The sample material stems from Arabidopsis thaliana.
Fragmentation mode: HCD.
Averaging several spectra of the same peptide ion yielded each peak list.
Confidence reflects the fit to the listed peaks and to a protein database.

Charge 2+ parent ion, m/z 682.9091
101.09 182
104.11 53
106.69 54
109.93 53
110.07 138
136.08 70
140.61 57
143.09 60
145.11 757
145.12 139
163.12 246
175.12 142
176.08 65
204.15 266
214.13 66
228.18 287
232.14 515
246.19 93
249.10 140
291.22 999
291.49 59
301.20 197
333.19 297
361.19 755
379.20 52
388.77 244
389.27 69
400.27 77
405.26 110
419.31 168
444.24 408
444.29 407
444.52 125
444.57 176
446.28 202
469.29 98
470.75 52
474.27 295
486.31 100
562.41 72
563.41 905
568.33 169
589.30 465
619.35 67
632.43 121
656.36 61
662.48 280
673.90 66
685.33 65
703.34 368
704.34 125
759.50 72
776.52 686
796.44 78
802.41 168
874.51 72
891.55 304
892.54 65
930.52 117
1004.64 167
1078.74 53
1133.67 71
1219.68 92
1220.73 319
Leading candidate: (+144.10)-SEIDNVK(+144.10)K(+144.10) (0.99)
Modifications: an iTRAQ 4-plex tag on the N-terminus, an iTRAQ 4-plex tag on K7 and an iTRAQ 4-plex tag on K8; Theoretical neutral mass: 1363.8036 Da; Intensity explained: 62%
Fragment matches:
291.22	y1
563.41	y2
662.48	y3
776.52	y4
388.77	y4²⁺
891.55	y5
446.28	y5²⁺
1004.64	y6
1133.67	y7
232.14	b1
361.19	b2
474.27	b3
589.30	b4
703.34	b5
802.41	b6
759.50	y4-NH3
685.33	b5-H2O
204.15	a1
333.19	a2
673.90	prec-H2O²⁺
486.31	internal-NVK(+144.10)
145.11	whole tag
389.27	y4²⁺ 13C
704.34	b5 13C